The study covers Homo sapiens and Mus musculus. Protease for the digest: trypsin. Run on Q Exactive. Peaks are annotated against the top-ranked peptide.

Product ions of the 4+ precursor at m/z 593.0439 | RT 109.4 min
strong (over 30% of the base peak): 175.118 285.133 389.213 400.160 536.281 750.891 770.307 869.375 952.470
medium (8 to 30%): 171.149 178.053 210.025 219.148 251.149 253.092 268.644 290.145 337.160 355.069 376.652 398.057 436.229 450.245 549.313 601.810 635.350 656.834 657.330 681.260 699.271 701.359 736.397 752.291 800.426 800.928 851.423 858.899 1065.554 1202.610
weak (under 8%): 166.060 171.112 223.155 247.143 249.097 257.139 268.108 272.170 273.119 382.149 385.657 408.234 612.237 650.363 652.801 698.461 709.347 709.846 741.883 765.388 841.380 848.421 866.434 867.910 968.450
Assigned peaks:
175.118,y1
290.145,y2
389.213,y3
536.281,y4
268.644,y4++
635.350,y5
736.397,y6
851.423,y7
952.470,y8
1065.554,y9
1202.610,y10
601.810,y10++
701.359,y12++
750.891,y13++
800.426,y14++
657.330,y18+++
285.133,b2
400.160,b3
612.237,b5
699.271,b6
770.307,b7
385.657,b7++
869.375,b8
968.450,b9
652.801,b12++
709.347,b13++
867.910,b16++
273.119,y2-NH3
656.834,y11-H2O++
741.883,y13-H2O++
382.149,b3-H2O
681.260,b6-H2O
752.291,b7-H2O
376.652,b7-H2O++
858.899,b16-H2O++
257.139,a2
841.380,a8
171.112,int. AV
219.148,int. VF-CO
223.155,int. HL-CO
247.143,int. VF
251.149,int. HL
253.092,int. HD
337.160,int. AQH
436.229,int. VAQH
450.245,int. AQHL
709.846,b13++ iso1
800.928,y14++ iso1
Proposed peptide: FHDPDSAVVAQHLTN(deam)TVFVDR
Assignment confidence: secure
Modified residues: deamidation on N15; Precursor error: +0.7 ppm; Share of listed intensity explained: 87%; Precursor neutral mass: 2368.146 Da; Stretches of unproven order: F1-H2, P4-D5, A10-Q11